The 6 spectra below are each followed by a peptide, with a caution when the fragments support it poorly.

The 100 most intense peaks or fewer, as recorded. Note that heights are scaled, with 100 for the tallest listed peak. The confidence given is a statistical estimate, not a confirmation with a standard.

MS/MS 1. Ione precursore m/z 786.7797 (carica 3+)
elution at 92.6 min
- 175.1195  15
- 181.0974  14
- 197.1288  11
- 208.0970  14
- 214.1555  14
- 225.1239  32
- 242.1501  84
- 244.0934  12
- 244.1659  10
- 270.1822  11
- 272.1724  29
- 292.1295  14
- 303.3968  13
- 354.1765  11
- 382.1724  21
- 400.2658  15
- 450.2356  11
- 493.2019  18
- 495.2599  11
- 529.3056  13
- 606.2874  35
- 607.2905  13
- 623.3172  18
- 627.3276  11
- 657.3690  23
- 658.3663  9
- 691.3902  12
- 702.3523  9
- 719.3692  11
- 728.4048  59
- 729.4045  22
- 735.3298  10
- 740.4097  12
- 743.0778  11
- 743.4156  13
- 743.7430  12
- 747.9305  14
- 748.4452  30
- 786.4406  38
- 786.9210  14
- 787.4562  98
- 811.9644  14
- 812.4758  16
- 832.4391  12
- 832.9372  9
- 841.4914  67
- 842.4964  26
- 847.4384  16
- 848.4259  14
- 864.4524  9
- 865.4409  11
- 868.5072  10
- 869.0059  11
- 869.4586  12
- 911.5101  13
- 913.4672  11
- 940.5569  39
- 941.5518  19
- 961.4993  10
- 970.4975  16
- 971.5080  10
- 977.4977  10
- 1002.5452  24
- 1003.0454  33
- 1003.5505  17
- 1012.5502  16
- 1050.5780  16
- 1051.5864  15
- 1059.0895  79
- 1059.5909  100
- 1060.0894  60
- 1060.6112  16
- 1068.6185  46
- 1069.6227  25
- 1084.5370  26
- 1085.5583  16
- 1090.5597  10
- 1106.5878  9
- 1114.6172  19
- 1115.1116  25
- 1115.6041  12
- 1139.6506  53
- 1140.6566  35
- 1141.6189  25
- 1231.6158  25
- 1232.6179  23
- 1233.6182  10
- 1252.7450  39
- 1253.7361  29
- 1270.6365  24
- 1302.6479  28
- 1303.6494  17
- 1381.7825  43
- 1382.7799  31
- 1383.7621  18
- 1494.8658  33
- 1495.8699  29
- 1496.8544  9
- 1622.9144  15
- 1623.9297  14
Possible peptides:
1. LQLN(-nh3)GNLQLELAQVLAQERPK [35%]
2. LQLNGN(-nh3)LQLELAQVLAQERPK [35%]
The doubt is over which residue is modified.
Fragment assignments, taking the likeliest candidate: 1059.5909 is y19++ iso1, 242.1501 is b2, 1059.0895 is y19++, 841.4914 is y7, 1060.0894 is y19++ iso2, 728.4048 is y6, 1139.6506 is y10, 1068.6185 is y9, 1381.7825 is y12, 1252.7450 is y11, 940.5569 is y8, 1140.6566 is y10 iso1, 606.2874 is b6-NH3, 1494.8658 is y13, 1003.0454 is y18++ iso1, 225.1239 is b2-NH3, 1382.7799 is y12 iso1, 1495.8699 is y13 iso1, 842.4964 is y7 iso1, 1069.6227 is y9 iso1, 1115.1116 is y20-NH3++ iso1, 1002.5452 is y18++, 657.3690 is y5, 729.4045 is y6 iso1, 382.1724 is int. LN(-nh3)GN, 1114.6172 is y20-NH3++, 941.5518 is y8 iso1, 623.3172 is b6, 1003.5505 is y18++ iso2, 847.4384 is b8-NH3, 1050.5780 is y19-NH3++, 1622.9144 is y14, 400.2658 is y3, 811.9644 is y14++, 747.9305 is y13++, 214.1555 is a2, 1623.9297 is y14 iso1, 607.2905 is b6-NH3 iso1, 529.3056 is y4, 691.3902 is y12++, 1115.6041 is y20-NH3++ iso2, 719.3692 is b7-NH3, 869.0059 is y15++ iso1, 868.5072 is y15++, 244.1659 is y2, 658.3663 is y5 iso1, 1106.5878 is b10, 864.4524 is b8

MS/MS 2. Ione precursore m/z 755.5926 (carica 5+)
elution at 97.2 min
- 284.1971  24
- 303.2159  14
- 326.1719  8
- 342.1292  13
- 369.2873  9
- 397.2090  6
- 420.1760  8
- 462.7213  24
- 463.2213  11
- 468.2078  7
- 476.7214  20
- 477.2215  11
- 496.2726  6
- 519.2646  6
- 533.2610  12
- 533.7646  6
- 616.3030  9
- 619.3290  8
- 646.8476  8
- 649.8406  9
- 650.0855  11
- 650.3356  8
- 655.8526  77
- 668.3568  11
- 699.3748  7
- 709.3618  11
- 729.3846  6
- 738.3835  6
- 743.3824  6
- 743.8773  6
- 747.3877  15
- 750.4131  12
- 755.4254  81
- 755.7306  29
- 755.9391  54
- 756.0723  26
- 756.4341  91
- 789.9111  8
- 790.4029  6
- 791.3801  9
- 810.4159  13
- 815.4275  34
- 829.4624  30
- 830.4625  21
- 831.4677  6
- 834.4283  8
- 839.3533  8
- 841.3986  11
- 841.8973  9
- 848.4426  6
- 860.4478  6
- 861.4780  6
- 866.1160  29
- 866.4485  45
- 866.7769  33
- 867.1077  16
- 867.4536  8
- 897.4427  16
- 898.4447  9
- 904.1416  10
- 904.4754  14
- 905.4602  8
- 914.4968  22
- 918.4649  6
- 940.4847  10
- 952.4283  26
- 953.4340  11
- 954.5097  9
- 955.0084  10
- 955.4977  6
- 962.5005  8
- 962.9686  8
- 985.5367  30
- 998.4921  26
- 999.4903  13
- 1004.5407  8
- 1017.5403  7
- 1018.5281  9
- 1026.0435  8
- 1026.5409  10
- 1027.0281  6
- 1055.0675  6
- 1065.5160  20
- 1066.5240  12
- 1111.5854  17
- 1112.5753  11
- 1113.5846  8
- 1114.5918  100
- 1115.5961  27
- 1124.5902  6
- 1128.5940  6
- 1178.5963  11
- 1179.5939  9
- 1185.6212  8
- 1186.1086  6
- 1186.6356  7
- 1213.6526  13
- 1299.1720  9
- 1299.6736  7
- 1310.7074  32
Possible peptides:
1. IHC(triox)SVHNIIIPEDFSIADKIQQILTSTGFSDKR [80%]
Fragment assignments: 866.4485 is y23+++ iso1, 866.7769 is y23+++ iso2, 866.1160 is y23+++, 952.4283 is b8, 998.4921 is y9, 1065.5160 is b9, 476.7214 is b8++, 1111.5854 is y10, 867.1077 is y23+++ iso3, 897.4427 is y8, 303.2159 is y2, 810.4159 is y7, 342.1292 is int. PED, 999.4903 is y9 iso1, 533.2610 is b9++, 1066.5240 is b9 iso1, 1178.5963 is b10, 668.3568 is y12-NH3++, 709.3618 is y6, 463.2213 is int. DFSI, 953.4340 is b8 iso1, 477.2215 is b8++ iso1, 955.0084 is y17++ iso1, 1179.5939 is b10 iso1, 898.4447 is y8 iso1, 954.5097 is y17++, 839.3533 is b7, 420.1760 is b7++, 1185.6212 is y21++, 468.2078 is b8-NH3++, 861.4780 is y15++, 533.7646 is b9++ iso1

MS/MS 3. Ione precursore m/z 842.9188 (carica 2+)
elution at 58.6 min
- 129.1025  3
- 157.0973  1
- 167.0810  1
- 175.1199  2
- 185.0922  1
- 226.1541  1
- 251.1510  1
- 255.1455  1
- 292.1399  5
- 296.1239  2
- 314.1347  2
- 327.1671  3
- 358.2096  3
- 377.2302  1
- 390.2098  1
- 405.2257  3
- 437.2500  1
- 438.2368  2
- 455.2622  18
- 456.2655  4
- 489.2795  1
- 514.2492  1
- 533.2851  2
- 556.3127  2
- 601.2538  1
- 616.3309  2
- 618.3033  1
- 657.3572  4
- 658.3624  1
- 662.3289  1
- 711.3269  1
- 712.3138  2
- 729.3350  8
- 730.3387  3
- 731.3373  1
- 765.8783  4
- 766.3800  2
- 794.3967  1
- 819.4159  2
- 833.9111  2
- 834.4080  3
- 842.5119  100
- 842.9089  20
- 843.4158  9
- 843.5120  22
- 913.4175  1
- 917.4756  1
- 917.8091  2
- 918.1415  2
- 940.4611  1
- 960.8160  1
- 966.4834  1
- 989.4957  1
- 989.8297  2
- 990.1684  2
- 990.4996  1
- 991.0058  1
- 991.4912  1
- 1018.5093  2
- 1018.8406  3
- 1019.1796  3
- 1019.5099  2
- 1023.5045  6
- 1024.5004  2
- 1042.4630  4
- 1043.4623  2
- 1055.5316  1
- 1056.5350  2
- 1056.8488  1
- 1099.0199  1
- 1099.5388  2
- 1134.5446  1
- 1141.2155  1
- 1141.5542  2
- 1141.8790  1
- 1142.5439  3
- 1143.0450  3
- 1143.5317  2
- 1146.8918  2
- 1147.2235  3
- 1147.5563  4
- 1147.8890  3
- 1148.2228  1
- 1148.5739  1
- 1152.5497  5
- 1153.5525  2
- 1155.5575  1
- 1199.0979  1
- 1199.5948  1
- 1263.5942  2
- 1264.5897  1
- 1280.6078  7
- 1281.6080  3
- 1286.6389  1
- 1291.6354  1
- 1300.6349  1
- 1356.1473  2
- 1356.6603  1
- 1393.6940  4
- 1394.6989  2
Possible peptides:
1. PGHLQEGFGC(pam)VVTNR [70%]
Fragment assignments: 1280.6078 is y11, 1023.5045 is y9, 1152.5497 is y10, 292.1399 is b3, 1393.6940 is y12, 765.8783 is y13++, 1281.6080 is y11 iso1, 834.4080 is precursor-NH3++, 405.2257 is b4, 766.3800 is y13++ iso1, 1024.5004 is y9 iso1, 819.4159 is y7, 1153.5525 is y10 iso1, 1394.6989 is y12 iso1, 833.9111 is precursor-H2O++, 1263.5942 is y11-NH3, 175.1199 is y1, 533.2851 is b5, 662.3289 is b6, 390.2098 is y3, 377.2302 is a4, 1264.5897 is y11-NH3 iso1, 489.2795 is y4, 966.4834 is y8, 794.3967 is y14++, 1134.5446 is y10-H2O

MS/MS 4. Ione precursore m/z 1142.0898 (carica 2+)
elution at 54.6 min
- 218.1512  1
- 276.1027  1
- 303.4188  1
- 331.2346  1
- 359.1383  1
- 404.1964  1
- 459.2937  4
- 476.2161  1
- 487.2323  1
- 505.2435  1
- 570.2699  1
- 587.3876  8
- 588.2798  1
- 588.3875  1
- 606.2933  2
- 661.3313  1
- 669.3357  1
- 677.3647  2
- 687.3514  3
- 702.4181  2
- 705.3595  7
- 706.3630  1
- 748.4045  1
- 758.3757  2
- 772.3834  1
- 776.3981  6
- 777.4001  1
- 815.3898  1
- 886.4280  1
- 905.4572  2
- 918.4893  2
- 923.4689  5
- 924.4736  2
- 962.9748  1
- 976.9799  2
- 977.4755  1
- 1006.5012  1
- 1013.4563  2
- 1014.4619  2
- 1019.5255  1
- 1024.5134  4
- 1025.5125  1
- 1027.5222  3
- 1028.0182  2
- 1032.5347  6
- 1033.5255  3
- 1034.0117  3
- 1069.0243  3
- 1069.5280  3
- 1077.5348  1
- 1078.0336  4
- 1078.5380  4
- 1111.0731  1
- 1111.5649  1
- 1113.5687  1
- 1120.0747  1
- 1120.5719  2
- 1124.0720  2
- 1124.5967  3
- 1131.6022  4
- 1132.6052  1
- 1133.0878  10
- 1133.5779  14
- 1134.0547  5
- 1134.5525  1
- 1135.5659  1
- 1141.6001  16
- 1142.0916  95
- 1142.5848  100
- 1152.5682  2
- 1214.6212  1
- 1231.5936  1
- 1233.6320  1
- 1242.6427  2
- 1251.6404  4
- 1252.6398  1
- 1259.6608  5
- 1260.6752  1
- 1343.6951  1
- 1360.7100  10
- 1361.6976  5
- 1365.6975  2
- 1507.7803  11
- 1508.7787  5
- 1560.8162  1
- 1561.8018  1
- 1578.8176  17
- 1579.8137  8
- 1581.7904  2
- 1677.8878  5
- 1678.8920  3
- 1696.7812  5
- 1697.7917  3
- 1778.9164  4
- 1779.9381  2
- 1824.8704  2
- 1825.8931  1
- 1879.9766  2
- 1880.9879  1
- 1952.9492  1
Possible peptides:
1. K(me)TC(cam)TTVAFTQVNSEDKGALAK [70%]
Fragment assignments: 1142.5848 is precursor++ iso1, 1142.0916 is precursor++, 1578.8176 is y15, 1507.7803 is y14, 1360.7100 is y13, 1133.0878 is precursor-H2O++, 1579.8137 is y15 iso1, 587.3876 is y6, 705.3595 is b6, 1032.5347 is y10, 776.3981 is b7, 923.4689 is b8, 1508.7787 is y14 iso1, 1696.7812 is b15, 1259.6608 is y12, 1677.8878 is y16, 1251.6404 is b11, 459.2937 is y5, 1131.6022 is y11, 1024.5134 is b9, 1778.9164 is y17, 687.3514 is b6-H2O, 1033.5255 is b19++, 1069.0243 is b20++, 1069.5280 is b20++ iso1, 1678.8920 is y16 iso1, 1697.7917 is b15 iso1, 1152.5682 is b10, 918.4893 is y9, 1879.9766 is y18, 1824.8704 is b16, 1365.6975 is b12, 606.2933 is b5, 976.9799 is b18++, 677.3647 is a6, 702.4181 is y7, 905.4572 is b8-H2O, 924.4736 is b8 iso1, 1242.6427 is y12-NH3, 1561.8018 is y15-NH3, 1252.6398 is b11 iso1, 588.2798 is b5-H2O, 1880.9879 is y18 iso1, 1006.5012 is b9-H2O, 977.4755 is b18++ iso1, 1952.9492 is b18, 331.2346 is y3, 1132.6052 is y11 iso1, 1560.8162 is y15-H2O, 706.3630 is b6 iso1, 505.2435 is b4, 588.3875 is y6 iso1, 487.2323 is b4-H2O, 218.1512 is y2, 1233.6320 is b11-H2O, 404.1964 is b3, 1260.6752 is y12 iso1, 748.4045 is a7, 777.4001 is b7 iso1, 1025.5125 is b9 iso1, 1343.6951 is y13-NH3

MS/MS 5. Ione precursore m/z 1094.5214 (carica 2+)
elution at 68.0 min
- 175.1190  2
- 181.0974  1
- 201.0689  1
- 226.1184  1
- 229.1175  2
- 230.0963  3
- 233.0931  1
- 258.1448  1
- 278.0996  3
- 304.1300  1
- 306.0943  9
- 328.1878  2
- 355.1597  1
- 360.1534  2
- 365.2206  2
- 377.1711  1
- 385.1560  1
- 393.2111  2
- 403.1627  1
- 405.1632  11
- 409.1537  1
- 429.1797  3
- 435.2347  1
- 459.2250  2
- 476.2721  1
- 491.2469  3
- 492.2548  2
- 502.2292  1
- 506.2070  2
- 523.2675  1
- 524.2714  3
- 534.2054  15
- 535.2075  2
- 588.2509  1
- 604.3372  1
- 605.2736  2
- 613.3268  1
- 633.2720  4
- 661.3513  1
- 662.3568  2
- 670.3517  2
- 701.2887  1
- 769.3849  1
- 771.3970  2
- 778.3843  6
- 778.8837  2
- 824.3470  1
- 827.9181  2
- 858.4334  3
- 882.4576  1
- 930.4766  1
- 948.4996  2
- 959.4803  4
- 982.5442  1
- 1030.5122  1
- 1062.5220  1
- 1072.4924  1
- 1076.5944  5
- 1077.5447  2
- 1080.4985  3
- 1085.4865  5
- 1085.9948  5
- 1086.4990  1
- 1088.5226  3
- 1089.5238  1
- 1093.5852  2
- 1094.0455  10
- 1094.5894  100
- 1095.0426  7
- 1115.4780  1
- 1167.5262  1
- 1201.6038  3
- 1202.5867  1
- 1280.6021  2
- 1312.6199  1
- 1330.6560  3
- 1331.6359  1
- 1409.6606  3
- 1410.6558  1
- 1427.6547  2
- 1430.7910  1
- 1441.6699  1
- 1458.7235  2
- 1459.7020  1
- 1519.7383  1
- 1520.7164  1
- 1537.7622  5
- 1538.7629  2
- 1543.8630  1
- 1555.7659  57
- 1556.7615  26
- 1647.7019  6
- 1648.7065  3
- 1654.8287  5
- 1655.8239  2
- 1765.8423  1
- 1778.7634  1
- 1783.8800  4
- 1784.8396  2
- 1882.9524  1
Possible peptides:
1. C(pam)MVEVPQELETSTGHSLEK [75%]
Fragment assignments: 1555.7659 is y14, 1556.7615 is y14 iso1, 534.2054 is b4, 405.1632 is b3, 306.0943 is b2, 778.3843 is y14++, 1654.8287 is y15, 1537.7622 is y14-H2O, 1783.8800 is y16, 959.4803 is y9, 633.2720 is b5, 278.0996 is a2, 1088.5226 is y10, 1201.6038 is y11, 1330.6560 is y12, 858.4334 is y8, 1538.7629 is y14-H2O iso1, 1655.8239 is y15 iso1, 778.8837 is y14++ iso1, 506.2070 is a4, 827.9181 is y15++, 459.2250 is int. MVEV, 229.1175 is int. VE, 670.3517 is y6, 328.1878 is int. VEV, 535.2075 is b4 iso1, 771.3970 is y7, 355.1597 is int. PQE, 1882.9524 is y17, 226.1184 is int. PQ, 769.3849 is y14-H2O++, 613.3268 is y5, 258.1448 is y2-H2O, 377.1711 is a3, 476.2721 is y4, 1441.6699 is y13-NH3, 1089.5238 is y10 iso1

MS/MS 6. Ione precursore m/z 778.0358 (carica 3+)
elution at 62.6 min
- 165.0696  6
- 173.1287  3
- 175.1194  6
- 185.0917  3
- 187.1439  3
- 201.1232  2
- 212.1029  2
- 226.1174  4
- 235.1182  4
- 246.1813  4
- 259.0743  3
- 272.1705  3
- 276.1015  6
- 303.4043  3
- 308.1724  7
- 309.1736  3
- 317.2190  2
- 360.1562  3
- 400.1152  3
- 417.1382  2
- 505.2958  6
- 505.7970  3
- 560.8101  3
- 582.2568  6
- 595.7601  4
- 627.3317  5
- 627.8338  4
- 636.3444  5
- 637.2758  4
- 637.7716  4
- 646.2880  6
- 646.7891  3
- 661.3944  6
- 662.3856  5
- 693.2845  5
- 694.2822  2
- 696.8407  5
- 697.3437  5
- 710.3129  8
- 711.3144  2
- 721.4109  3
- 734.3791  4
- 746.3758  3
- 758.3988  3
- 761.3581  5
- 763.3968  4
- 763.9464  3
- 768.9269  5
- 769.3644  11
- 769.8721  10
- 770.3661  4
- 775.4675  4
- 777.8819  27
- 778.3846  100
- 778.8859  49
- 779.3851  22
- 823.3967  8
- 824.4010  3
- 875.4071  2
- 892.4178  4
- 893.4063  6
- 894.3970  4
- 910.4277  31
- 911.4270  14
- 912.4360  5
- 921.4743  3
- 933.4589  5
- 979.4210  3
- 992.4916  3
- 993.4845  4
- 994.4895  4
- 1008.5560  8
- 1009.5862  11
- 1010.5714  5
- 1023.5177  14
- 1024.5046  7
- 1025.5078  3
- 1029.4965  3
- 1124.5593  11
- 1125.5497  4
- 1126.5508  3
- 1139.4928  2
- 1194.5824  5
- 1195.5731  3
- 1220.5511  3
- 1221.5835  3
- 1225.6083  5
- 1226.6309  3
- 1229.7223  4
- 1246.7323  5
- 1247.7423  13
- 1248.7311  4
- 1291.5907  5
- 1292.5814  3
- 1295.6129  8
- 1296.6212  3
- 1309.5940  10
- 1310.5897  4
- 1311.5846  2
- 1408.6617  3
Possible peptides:
1. M(ox)QTDKPFDQTTISLQM(diox)GTNK [90%]
Fragment assignments: 910.4277 is y8, 911.4270 is y8 iso1, 1023.5177 is y9, 1124.5593 is y10, 1309.5940 is b11, 710.3129 is y6, 823.3967 is y7, 646.2880 is b11-H2O++, 276.1015 is b2, 582.2568 is y5, 893.4063 is y8-NH3, 912.4360 is y8 iso2, 693.2845 is y6-NH3, 1225.6083 is y11, 1310.5897 is b11 iso1, 595.7601 is b10-H2O++, 892.4178 is y8-H2O, 824.4010 is y7 iso1, 646.7891 is b11-H2O++ iso1, 360.1562 is int. PFD, 259.0743 is b2-NH3, 979.4210 is b8, 711.3144 is y6 iso1, 694.2822 is y6-NH3 iso1, 212.1029 is b2-CH4SO, 1311.5846 is b11 iso2

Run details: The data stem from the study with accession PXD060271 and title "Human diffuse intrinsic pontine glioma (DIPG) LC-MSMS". The sample under study is from Homo sapiens. Conditions of this sample: material: cells; extract: anti-Flag immunoprecipitation. The protein sample was treated with trypsin for digestion. MS instrument: Q Exactive HF | fragmentation: HCD.